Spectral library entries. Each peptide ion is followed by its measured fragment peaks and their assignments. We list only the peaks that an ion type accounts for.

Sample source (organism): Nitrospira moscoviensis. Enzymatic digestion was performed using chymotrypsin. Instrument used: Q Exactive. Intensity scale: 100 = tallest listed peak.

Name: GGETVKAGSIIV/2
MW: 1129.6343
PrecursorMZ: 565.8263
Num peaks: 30
84.045 5 imm. E-18
84.082 24 imm. K-17
86.097 100 imm. L/I
87.056 1 a2
102.056 6 imm. E
115.051 3 b2
118.087 8 y1
173.129 3 int. TV-28
183.114 1 int. TV-18
200.140 1 int. KA
201.124 3 int. TV
231.098 1 int. ET
231.171 9 y2
244.093 2 b3
327.130 3 b4-18
329.182 1 int. AGSI
344.193 1 int. KAGS
345.141 2 b4
416.215 1 a5
426.198 4 b5-18
444.210 2 b5
572.303 1 b6
625.329 1 b7-18
643.344 1 b7
700.362 1 b8
769.387 3 b9-18
787.396 3 b9
882.471 3 b10-18
883.463 1 b10-17
900.482 4 b10
Reliability: 0.99

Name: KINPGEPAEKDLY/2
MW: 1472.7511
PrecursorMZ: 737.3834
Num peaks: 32
136.076 24 imm. Y
182.082 40 y1
214.192 20 a2
224.176 49 b2-18
225.160 14 b2-17
242.186 34 b2
284.124 100 int. PGE
295.165 21 y2
298.140 62 int. EPA
328.235 13 a3
338.219 69 b3-18
339.202 81 b3-17
356.230 88 b3
373.173 16 int. EKD
398.168 44 int. NPGE
426.237 61 int. PAEK
452.214 16 int. PGEPA
538.288 41 y4
541.263 59 int. PAEKD
581.796 16 b11-17^2
590.305 82 b11^2
611.352 15 a6
622.324 20 b6-17
639.347 98 b6
646.847 17 b12^2
654.347 73 int. PAEKDL
667.331 16 y5
817.413 19 y7-18
835.421 94 y7
936.480 51 b9
1118.538 65 y10
1232.587 14 y11
Reliability: 0.98

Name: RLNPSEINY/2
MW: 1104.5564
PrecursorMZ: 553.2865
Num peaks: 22
84.045 14 imm. E-18
86.097 100 imm. L/I
87.056 16 imm. N
102.056 15 imm. E
112.087 3 imm. R-17
136.076 42 imm. Y
182.082 27 y1
228.134 6 int. LN
275.659 9 b5-18^2
279.099 12 y2-17
296.125 11 y2
340.184 3 b6-18^2
356.240 3 a3
384.236 16 b3
550.310 5 b5-18
568.323 6 b5
669.368 14 a6
697.364 57 b6
782.453 8 a7
810.447 9 b7
896.499 4 a8
924.489 7 b8
Reliability: 0.99

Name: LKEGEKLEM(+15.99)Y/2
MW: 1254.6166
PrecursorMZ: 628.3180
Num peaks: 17
102.056 23 imm. E
136.076 71 imm. Y
182.081 59 y1
225.160 36 b2-17
242.187 100 b2
265.119 70 y2-64
329.117 44 y2
353.219 18 b3-18
371.230 60 b3
529.295 22 a5
539.283 62 b5-18
539.776 32 y9-64^2
557.295 73 b5
571.772 22 y9^2
885.397 37 y7
950.445 44 y8-64
1014.447 54 y8
Reliability: 0.99